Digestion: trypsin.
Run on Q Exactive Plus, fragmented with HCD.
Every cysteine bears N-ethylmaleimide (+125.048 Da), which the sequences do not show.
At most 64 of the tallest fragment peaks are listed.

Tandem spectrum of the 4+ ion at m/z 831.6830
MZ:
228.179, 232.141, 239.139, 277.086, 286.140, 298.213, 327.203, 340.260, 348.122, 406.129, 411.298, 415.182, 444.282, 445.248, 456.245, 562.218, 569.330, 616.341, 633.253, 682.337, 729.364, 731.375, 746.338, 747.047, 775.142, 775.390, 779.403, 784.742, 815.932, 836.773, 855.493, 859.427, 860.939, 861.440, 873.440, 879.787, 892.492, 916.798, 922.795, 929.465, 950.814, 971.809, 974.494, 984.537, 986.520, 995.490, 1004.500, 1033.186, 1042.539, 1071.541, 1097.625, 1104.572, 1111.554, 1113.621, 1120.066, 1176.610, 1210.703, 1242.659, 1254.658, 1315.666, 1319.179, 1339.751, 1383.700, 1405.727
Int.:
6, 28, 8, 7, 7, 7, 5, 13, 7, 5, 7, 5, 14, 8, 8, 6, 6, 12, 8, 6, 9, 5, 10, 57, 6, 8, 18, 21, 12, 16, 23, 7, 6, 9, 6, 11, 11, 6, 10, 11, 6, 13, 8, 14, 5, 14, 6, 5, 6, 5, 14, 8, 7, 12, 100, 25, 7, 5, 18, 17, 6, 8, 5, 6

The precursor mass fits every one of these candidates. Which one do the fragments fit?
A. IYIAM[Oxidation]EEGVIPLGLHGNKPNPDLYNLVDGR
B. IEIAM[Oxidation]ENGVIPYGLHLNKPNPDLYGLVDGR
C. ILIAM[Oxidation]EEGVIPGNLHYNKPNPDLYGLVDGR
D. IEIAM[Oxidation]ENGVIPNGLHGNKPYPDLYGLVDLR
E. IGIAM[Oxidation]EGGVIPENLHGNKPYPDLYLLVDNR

C fits best.

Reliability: 99%
Annotation: 1120.07: y20^2 | 747.05: y20^3 | 232.14: y2 | 1176.61: y21^2 | 784.74: y21^3 | 779.40: y7 | 1254.66: y23^2 | 1315.67: y12 | 836.77: y23^3 | 995.49: y27^3 | 340.26: b3 | 971.81: y26^3 | 616.34: y6 | 879.79: y24^3 | 929.47: y16^2 | 892.49: y8 | 922.80: y25^3 | 861.44: y15^2 13C | 775.39: y28^4 13C | 445.25: int(LIAM[Oxidation]) | 1104.57: y10 | 348.12: int(AM[Oxidation]E) | 1111.55: y20-17^2 | 411.30: b4 | 286.14: int(EGV) | 298.21: int(LIA) | 277.09: int(M[Oxidation]E) | 1319.18: y24^2 | 860.94: y15^2 | 873.44: b8 | 775.14: y28^4 | 1033.19: y28^3 | 415.18: int(EEGV) | 406.13: int(M[Oxidation]EE) | 1383.70: y25^2 | 1071.54: y19^2